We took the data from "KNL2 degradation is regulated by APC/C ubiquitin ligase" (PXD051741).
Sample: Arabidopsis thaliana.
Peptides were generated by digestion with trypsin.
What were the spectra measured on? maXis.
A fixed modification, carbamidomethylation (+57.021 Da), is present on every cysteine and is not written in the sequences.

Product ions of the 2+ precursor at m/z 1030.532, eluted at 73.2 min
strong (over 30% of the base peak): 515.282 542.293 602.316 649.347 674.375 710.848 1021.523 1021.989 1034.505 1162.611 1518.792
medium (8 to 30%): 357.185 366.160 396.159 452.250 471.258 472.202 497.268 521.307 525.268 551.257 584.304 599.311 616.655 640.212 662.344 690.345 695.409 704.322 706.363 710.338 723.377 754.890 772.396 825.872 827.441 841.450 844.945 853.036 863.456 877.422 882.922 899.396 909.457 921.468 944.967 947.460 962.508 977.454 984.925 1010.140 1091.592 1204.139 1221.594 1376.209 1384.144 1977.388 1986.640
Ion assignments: {"y4": 521.307, "y8": 863.456, "y10": 1091.592, "y11": 1162.611, "y15": 1518.792, "b5": 542.293, "b6": 599.311, "b8": 827.441, "b5-NH3": 525.268, "precursor-H2O(2+)": 1021.523}
Call: VSNQIGLDAAVEAAAEFLNK
Certainty: 0.90
Next best: none found
Modified residues: none; Elemental formula: C90H146N24O31; Monoisotopic mass: 2059.0586 Da; Intensity explained: 20%; Cleavages seen: 7 of 19; Precursor neutral mass: 2059.049 Da